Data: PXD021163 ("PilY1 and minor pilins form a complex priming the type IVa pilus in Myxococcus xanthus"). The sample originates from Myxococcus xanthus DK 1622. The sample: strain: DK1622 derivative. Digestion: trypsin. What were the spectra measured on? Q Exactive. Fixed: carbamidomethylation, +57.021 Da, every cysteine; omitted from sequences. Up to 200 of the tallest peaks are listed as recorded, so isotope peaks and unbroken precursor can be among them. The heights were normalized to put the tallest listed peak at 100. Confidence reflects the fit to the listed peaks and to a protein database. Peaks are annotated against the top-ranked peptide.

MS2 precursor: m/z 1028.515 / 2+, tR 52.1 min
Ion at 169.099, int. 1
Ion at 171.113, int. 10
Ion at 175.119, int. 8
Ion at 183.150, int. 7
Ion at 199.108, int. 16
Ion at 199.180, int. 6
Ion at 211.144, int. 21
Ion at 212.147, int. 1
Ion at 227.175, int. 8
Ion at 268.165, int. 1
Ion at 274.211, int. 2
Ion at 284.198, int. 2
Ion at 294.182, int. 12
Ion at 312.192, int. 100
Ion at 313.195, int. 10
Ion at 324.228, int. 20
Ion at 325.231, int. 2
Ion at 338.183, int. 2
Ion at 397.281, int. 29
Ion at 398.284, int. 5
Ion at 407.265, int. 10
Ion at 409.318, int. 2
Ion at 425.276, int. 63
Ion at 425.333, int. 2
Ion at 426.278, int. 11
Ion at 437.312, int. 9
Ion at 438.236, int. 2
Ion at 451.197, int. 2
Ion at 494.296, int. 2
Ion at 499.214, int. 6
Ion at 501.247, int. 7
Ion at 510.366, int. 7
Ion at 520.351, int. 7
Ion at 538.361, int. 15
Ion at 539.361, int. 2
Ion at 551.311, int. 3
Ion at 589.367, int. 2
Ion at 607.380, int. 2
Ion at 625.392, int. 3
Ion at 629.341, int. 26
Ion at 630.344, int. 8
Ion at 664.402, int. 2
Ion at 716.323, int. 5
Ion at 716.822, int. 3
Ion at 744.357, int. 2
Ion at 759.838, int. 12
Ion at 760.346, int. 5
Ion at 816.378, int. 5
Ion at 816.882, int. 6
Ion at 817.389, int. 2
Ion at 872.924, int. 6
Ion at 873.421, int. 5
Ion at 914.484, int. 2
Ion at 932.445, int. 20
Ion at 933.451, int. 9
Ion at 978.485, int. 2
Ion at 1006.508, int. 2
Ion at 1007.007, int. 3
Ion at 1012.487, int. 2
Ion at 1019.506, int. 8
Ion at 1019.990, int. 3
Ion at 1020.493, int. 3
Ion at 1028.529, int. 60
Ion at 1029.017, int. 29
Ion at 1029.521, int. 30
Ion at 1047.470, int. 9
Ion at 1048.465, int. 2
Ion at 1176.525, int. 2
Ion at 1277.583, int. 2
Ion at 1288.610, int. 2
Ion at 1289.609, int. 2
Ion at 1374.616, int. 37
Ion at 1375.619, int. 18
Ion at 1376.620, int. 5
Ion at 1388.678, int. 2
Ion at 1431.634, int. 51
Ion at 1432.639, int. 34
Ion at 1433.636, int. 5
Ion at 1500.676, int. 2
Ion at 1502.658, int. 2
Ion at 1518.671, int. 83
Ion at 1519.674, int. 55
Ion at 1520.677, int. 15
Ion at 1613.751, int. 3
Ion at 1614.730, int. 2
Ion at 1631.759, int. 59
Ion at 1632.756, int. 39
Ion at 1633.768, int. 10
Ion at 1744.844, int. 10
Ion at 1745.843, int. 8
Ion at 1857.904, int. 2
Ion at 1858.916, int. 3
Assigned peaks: b3 at 312.192, y13 at 1518.671, b4 at 425.276, y14 at 1631.759, y13 13C at 1519.674, y12 at 1431.634, y14 13C at 1632.756, y11 at 1374.616, y12 13C at 1432.639, a4 at 397.281, y4 at 629.341, internal PL at 211.144, y7 at 932.445, internal PLI at 324.228, y11 13C at 1375.619, b2 at 199.108, b5 at 538.361, y13 13C2 at 1520.677, y13(2+) at 759.838, b3-H2O at 294.182, b4 13C at 426.278, a2 at 171.113, b4-H2O at 407.265, y15 at 1744.844, b3 13C at 313.195, y14 13C2 at 1633.768, y7 13C at 933.451, y8 at 1047.470, internal PLII at 437.312, internal LI at 227.175, y1 at 175.119, prec-H2O(2+) at 1019.506, y4 13C at 630.344, y15 13C at 1745.843, y3 at 501.247, a5 at 510.366, internal PL-CO at 183.150, b5-H2O at 520.351, internal LI-CO at 199.180, y15(2+) at 872.924, y14(2+) 13C at 816.882, y14(2+) at 816.378, y15(2+) 13C at 873.421, y12(2+) at 716.323, y12 13C2 at 1433.636, y11 13C2 at 1376.620, a4 13C at 398.284, y13(2+) 13C at 760.346, b6 at 625.392, y14-H2O at 1613.751, y12(2+) 13C at 716.822, b5 13C at 539.361, y14-NH3 at 1614.730, b7-H2O at 664.402, y2 at 338.183, b6-H2O at 607.380, y14(2+) 13C2 at 817.389, y9 at 1176.525, y8 13C at 1048.465, a3 at 284.198, internal PLI 13C at 325.231, internal PL 13C at 212.147
Rank 1: TPLIISGPTEDSTDKYYR
Certainty: 99%
Lower-ranked matches: none found
Modified residues: none
Intensity explained: 84%
Backbone bonds with an ion: 13 of 17
Source protein: Protein translocase subunit SecA (secA, Q1D1H8)
Location: 221-238
Species: Myxococcus xanthus
Measured neutral mass: 2055.015 Da